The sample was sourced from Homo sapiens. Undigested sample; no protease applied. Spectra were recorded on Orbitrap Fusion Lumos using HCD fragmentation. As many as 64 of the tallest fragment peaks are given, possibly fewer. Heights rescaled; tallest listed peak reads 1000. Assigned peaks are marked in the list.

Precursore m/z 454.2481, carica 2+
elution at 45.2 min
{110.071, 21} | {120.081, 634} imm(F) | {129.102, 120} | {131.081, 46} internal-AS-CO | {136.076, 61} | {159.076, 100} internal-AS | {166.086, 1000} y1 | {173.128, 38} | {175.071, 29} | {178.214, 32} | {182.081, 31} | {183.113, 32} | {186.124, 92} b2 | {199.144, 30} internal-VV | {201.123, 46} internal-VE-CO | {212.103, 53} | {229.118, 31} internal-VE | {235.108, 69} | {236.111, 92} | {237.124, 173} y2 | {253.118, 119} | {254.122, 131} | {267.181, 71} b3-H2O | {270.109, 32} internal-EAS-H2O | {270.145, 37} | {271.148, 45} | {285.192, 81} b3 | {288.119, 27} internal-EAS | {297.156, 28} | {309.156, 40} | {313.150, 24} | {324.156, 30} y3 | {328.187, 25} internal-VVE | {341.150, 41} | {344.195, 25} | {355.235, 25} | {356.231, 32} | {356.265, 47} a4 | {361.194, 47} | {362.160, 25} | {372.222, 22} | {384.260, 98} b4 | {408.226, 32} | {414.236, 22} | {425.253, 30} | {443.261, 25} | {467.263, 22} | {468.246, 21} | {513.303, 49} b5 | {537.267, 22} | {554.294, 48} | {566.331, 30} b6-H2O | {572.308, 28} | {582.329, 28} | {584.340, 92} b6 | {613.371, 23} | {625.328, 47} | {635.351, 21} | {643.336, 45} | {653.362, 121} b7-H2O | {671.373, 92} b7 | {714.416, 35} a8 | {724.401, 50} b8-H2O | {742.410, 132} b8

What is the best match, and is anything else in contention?
#1 GKVVEASAF: 99%

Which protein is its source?
Vascular endothelial growth factor receptor 3 (FLT4, P35916), residues 857 to 865.